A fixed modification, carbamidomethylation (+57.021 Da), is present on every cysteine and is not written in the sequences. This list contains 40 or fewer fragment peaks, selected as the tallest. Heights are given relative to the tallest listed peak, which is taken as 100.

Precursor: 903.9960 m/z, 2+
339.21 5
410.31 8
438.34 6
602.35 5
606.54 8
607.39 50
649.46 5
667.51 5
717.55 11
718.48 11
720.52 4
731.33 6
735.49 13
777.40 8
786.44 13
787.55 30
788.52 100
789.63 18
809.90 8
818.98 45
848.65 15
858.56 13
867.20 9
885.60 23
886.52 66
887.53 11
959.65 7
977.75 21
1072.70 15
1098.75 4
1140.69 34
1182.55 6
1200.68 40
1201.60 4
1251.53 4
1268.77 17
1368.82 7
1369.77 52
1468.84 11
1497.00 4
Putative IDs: {"IGPAVTQYEIQPAQGVK(+8)": "99%"}
PTMs: a heavy SILAC label on K17
Calculated mass: 1805.9767 Da
Explained intensity: 52%
From protein: DNA translocase FtsK (ftsK, P64164)
Protein's organism: Staphylococcus aureus
Observed mass: 1805.977 Da
Peak identities: b4 (339.21); a5 (410.31); b5 (438.34); y6 (607.39); b7-H2O (649.46); b7 (667.51); y7-H2O (717.55); y7 (735.49); y15^2 (818.98); y8 (848.65); y9 (977.75); b10 (1072.70); y10 (1140.69); b11-H2O (1182.55); b11 (1200.68); b11 isotope (1201.60); y11 (1268.77); b13 (1368.82); y12 (1369.77); y13 (1468.84); b14 (1497.00)

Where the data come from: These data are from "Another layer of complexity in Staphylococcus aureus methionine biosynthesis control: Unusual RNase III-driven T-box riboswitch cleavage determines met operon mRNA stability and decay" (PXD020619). The sample was sourced from Staphylococcus aureus subsp. aureus str. Newman. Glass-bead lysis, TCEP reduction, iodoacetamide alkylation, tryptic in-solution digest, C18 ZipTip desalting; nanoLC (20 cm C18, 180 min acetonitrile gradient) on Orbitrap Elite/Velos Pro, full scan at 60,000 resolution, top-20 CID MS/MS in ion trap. Recorded for this sample: strain: Newman; material: cells; medium: chemically defined medium without methionine; treatment: methionine addition after methionine deprivation; dose: 10 mM methionine. The proteins underwent trypsin digestion. MS2 resolution: low (0.5 m/z tolerance).